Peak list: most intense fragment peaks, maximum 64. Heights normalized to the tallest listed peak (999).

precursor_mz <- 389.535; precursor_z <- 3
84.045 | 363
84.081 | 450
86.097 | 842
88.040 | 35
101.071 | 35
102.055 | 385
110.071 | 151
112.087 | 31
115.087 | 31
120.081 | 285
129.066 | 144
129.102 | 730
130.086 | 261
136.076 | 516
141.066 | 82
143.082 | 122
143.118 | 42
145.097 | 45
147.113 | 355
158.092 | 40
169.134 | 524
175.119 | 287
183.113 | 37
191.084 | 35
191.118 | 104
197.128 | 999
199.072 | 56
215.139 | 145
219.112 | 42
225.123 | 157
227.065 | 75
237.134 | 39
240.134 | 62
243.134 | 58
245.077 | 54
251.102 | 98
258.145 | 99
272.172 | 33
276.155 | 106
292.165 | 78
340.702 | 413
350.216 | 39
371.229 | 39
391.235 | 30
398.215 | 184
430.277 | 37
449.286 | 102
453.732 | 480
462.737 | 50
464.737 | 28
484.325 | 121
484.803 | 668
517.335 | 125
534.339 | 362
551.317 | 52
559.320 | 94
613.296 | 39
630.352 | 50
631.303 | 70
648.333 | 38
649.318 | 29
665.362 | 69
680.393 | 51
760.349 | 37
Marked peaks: y(1) 147.113; y(2) 276.155; y(4) 517.335; y(5) 680.393; y(5) 2+ 340.702; y(6) 2+ 398.215; y(7) 2+ 462.737; b(2) 243.134; y(1)-H2O 129.102; y(1)-NH3 130.086; y(2)-H2O 258.145; y(3)-H2O 371.229; y(7)-H2O 2+ 453.732; b(2)-H2O 225.123; b(6)-H2O 760.349; a(1) 102.055; a(2) 215.139; Imm-E-H2O 84.045; Imm-K-NH3 84.081; Imm-L/I 86.097; Imm-D 88.040; Imm-Y 136.076
Peptide call: ELEDYKLEK (prob. 99%)
Modifications: none
Theoretical neutral mass: 1165.5867 Da
Explained intensity: 52%
Backbone bonds with an ion: 6 of 8
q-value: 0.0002
Species: Nematostella vectensis
Residues the ladder does not order: E1-L2, K6-L7

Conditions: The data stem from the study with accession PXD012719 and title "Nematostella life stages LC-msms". The sample material stems from Nematostella vectensis. The protease here was trypsin. Data were collected with HCD fragmentation on Q Exactive.